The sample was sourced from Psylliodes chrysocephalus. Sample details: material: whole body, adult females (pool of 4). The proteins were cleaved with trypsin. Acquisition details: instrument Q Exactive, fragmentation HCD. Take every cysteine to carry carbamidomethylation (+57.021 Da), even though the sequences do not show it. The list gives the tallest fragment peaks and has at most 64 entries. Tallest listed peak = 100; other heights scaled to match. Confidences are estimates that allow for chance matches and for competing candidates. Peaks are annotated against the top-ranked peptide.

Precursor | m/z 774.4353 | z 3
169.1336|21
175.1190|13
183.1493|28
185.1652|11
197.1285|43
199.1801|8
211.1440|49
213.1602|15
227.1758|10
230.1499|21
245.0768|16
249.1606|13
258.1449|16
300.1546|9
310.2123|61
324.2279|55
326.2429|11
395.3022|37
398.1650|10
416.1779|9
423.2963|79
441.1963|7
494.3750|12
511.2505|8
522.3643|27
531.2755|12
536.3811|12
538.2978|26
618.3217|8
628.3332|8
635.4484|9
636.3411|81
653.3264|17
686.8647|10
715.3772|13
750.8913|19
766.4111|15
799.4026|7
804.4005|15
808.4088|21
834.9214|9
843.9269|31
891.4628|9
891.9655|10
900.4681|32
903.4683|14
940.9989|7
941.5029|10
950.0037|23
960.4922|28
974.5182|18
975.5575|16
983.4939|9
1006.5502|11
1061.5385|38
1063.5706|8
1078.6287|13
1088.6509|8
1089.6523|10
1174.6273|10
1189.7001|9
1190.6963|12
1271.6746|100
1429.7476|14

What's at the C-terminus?
Arginine, i.e. R.

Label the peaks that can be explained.
y11 1271.67 | y11(2+) 636.34 | b4 423.30 | b3 310.21 | int. PLI 324.23 | int. PL 211.14 | b2 197.13 | y9 1061.54 | a4 395.30 | y17(2+) 900.47 | y16(2+) 843.93 | int. PL-CO 183.15 | y8 960.49 | b5 522.36 | y4 538.30 | y18(2+) 950.00 | a2 169.13 | y15(2+) 808.41 | y14(2+) 750.89 | y5 653.33 | int. IV 213.16 | y6 766.41 | y13 1429.75 | y7 903.47 | y1 175.12 | y13(2+) 715.38 | y9(2+) 531.28 | int. PLIVI 536.38 | int. IV-CO 185.17 | y19(2+) 1006.55 | int. LIV 326.24 | y17-H2O(2+) 13C 891.97 | int. LI 227.18 | y10 1174.63 | y12(2+) 686.86 | y18-H2O(2+) 13C 941.50 | y16-H2O(2+) 834.92 | int. IAD 300.15 | y17-H2O(2+) 891.46 | b6 635.45 | int. LI-CO 199.18 | y15-H2O(2+) 799.40 | y18-H2O(2+) 941.00

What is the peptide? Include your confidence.
VPLIVIADAGTPITGHIDSIYR (near certain)

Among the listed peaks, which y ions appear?
y1, y4, y5, y6, y7, y8, y9, y10, y11, y12, y13, y14, y15, y16, y17, y18 and y19.

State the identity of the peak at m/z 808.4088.
m/z 808.4088 is assigned as y15(2+), that is, the last 15 residues (DAGTPITGHIDSIYR), charge 2+.

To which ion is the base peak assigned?
The signal at m/z 1271.6746 corresponds to y11, namely the last 11 residues (PITGHIDSIYR), charge 1+.

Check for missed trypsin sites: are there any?
None present.